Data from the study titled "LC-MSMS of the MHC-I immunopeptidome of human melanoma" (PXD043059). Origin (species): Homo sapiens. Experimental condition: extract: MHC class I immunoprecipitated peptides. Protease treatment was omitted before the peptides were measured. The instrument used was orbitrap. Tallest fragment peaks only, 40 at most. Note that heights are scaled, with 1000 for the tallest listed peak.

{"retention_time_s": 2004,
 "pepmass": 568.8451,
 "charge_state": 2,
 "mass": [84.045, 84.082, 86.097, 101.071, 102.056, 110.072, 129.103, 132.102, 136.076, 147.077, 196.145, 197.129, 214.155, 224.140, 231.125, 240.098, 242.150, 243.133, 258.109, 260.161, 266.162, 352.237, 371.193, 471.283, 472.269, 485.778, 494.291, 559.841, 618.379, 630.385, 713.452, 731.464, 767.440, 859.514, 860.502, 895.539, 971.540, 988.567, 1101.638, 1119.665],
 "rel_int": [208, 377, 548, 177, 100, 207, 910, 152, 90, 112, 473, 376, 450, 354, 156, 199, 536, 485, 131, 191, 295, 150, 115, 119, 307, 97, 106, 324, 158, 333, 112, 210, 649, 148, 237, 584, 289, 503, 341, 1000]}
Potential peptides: {"QLKHKLEQL": "99%"}
Modified residues: none | Chemical formula: C51H89N15O14 | Theoretical neutral mass: 1135.6713 Da | Explained intensity: 64% | Cleavages seen: 5 of 8 | Source protein: Myc proto-oncogene protein (MYC, P01106) | Order not shown by the fragments: Q1-L2, K5-E7
Annotation: Imm-E-18 at 84.05; Imm-K-17 at 84.08; Imm-L/I at 86.10; a1 at 101.07; Imm-E at 102.06; Imm-H at 110.07; y1 at 132.10; a2 at 214.16; b2-18 at 224.14; internal EQ-18 at 240.10; b2 at 242.15; y2-17 at 243.13; internal EQ at 258.11; y2 at 260.16; internal KH at 266.16; b3-18 at 352.24; y3-18 at 371.19; b8-18^2 at 494.29; parent-18^2 at 559.84; b5-17 at 618.38; y5 at 630.39; b6-17 at 731.46; y6 at 767.44; b7-18 at 859.51; b7-17 at 860.50; y7 at 895.54; b8-17 at 988.57